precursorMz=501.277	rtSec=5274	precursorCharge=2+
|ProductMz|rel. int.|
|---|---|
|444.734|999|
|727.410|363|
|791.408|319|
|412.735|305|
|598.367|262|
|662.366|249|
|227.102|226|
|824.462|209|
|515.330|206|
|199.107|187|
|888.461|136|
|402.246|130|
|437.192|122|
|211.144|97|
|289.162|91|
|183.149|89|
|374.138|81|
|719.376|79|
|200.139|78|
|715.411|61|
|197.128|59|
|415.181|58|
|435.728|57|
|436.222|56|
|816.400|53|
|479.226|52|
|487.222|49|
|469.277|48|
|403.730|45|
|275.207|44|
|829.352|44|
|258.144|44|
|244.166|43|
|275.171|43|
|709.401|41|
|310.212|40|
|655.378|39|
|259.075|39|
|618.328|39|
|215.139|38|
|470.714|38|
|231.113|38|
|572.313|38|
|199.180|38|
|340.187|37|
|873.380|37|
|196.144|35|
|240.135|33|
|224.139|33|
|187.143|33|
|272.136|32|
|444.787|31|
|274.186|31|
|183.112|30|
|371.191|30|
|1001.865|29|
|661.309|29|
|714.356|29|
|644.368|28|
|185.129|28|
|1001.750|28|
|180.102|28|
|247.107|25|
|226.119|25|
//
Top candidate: LPEM(ox)LLNR
Posterior probability: 99%
Other possibilities: -
Modifications: oxidation on M4
Backbone bonds with an ion: 6 of 7
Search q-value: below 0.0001
Organism: Chlorobaculum tepidum
Precursor neutral mass: 1000.539 Da
Annotation:
444.734 → y7++
727.410 → y6-CH4SO
791.408 → y6
412.735 → y7-CH4SO++
598.367 → y5-CH4SO
662.366 → y5
227.102 → int PE
824.462 → y7-CH4SO
515.330 → y4
199.107 → int PE-CO
888.461 → y7
402.246 → y3
211.144 → b2
289.162 → y2
183.149 → a2
374.138 → int PEM(ox)
435.728 → y7-H2O++
436.222 → y7-NH3++
487.222 → b4
469.277 → parent-CH4SO++
340.187 → b3
272.136 → y2-NH3

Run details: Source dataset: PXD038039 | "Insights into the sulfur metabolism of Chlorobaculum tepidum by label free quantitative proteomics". The sample under study is from Chlorobaculum tepidum TLS. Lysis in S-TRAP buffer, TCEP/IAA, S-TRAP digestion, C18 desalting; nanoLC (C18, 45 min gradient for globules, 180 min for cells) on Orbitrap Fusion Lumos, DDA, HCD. The sample: material: whole cell lysate; time: 20 hours post incubation. The enzyme used for digestion was trypsin. Fragmentation mode: HCD.